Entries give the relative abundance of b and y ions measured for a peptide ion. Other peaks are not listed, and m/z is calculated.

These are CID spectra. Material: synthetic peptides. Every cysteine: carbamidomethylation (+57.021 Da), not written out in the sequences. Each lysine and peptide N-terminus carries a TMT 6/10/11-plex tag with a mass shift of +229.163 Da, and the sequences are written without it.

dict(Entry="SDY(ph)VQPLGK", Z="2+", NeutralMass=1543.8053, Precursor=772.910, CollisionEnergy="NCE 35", mz_values=[317.202,376.276,432.229,433.297,546.381,643.434,675.259,774.327,870.561,902.386,999.439,1112.523,1113.591,1169.544,1228.618], intensity_values=[50,110,300,260,50,1000,120,20,80,730,40,210,260,80,70], label=["b1","y1","b2","y2","y3","y4","b3","b4","y6","b5","b6","b7","y7","b8","y8"])

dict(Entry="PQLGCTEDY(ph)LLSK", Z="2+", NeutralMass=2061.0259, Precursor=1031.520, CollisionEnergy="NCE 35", mz_values=[376.276,455.282,463.308,524.270,568.366,576.392,588.791,625.387,639.315,689.476,719.330,747.841,785.418,804.383,868.412,886.465,932.506,1015.508,1047.532,1130.535,1277.623,1373.565,1437.653,1486.649,1494.675,1599.733,1607.759,1686.765,1735.818], intensity_values=[1000,150,130,10,130,90,330,90,20,80,40,30,80,40,70,80,360,140,80,380,90,60,10,70,240,210,130,460,50], label=["y1","b2","y2","y6 2+","b3","y3","y7 2+","b4","y8 2+","y4","y9 2+","y10 2+","b5","y11 2+","y12 2+","b6","y5","b7","y6","b8","y8","b9","y9","b10","y10","b11","y11","b12","y12"])

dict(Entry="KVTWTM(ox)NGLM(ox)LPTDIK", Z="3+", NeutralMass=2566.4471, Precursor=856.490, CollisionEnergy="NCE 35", mz_values=[376.276,401.747,458.289,489.360,587.428,588.349,604.387,611.357,668.378,696.889,705.434,747.399,753.431,787.544,797.923,802.487,826.949,883.491,915.571,973.624,982.541,1040.055,1062.607,1074.671,1096.597,1221.707,1232.712,1335.750,1505.855], intensity_values=[146,36,18,218,18,18,55,36,73,91,55,18,200,36,18,1000,455,491,127,36,18,73,91,18,91,18,18,36,18], label=["y1","y5 2+","y6 2+","y2","b1","y8 2+","y3","b6 2+","b7 2+","b8 2+","y4","y11 2+","b9 2+","b3","y12 2+","y5","b10 2+","b11 2+","y6","b4","b13 2+","b14 2+","y7","b5","b15 2+","b6","y9","b7","b9"])

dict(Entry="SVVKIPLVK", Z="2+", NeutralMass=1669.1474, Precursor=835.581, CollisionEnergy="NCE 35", mz_values=[317.202,343.244,376.276,416.271,436.802,475.344,493.344,515.339,541.871,578.415,588.428,598.413,627.949,647.947,677.484,685.481,798.565,872.597,985.681,1082.734,1155.823,1195.818,1254.891,1294.886,1353.960], intensity_values=[50,50,600,120,40,230,80,160,90,130,40,170,180,300,130,1000,400,530,830,20,120,170,80,390,60], label=["b1","y4 2+","y1","b2","b4 2+","y2","b5 2+","b3","b6 2+","y6 2+","y3","b7 2+","y7 2+","b8 2+","y8 2+","y4","y5","b4","b5","b6","y6","b7","y7","b8","y8"])

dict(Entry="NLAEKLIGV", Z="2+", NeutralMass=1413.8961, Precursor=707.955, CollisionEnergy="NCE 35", mz_values=[344.213,457.297,507.821,528.334,564.363,620.905,649.416,657.377,758.534,887.576,958.613,1014.635,1071.698,1127.719,1240.803], intensity_values=[120,100,250,80,770,1000,480,130,120,80,140,10,70,10,10], label=["b1","b2","b5 2+","b3","b6 2+","b7 2+","b8 2+","b4","y5","y6","y7","b5","y8","b6","b7"])

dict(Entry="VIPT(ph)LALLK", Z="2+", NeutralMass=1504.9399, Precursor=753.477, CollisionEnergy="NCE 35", mz_values=[329.239,376.276,442.323,484.293,489.360,539.375,589.362,602.444,673.481,720.389,786.565,833.474,904.511,967.579,1017.595,1064.632,1130.679,1177.716], intensity_values=[460,190,1000,10,160,10,10,200,240,10,360,30,90,380,60,400,60,50], label=["b1","y1","b2","y6 2+","y2","b3","y8 2+","y3","y4","b4","y5","b5","b6","y6","b7","y7","b8","y8"])